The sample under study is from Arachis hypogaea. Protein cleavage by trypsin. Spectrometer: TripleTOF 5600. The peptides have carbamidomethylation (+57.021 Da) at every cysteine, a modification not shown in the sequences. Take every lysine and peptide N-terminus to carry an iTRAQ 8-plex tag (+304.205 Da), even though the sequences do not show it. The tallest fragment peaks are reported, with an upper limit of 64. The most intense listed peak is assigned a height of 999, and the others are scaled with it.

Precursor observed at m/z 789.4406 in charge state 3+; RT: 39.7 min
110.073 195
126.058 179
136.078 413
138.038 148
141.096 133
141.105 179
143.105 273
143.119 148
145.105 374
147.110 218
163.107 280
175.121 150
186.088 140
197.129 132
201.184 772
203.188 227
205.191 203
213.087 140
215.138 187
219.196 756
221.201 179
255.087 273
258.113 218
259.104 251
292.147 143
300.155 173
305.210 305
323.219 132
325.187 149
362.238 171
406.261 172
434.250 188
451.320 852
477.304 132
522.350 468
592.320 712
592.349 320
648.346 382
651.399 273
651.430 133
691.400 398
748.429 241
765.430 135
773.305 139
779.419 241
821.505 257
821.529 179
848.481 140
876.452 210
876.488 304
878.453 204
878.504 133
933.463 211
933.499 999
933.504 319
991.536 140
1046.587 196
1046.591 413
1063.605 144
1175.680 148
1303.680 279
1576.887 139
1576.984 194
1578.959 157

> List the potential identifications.
TADVGQGLQELEGLEAK
Reliability: 99%
Next best: none in contention

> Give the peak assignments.
300.155 int(LEG), 406.261 b1, 451.320 y1, 477.304 b2, 522.350 y2, 592.320 b3, 651.399 y3, 691.400 b4, 748.429 b5, 821.505 y5, 848.481 a6, 876.488 b6, 933.499 b7, 933.504 y6-NH3, 1046.587 b8, 1046.591 y7-NH3, 1303.680 b10

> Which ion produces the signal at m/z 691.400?
mz=691.400; ion=b4; description=the first 4 residues (TADV), charge 1+

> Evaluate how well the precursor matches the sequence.
Computed m/z 789.4390, giving +2.1 ppm error.

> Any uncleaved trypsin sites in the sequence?
No site was missed.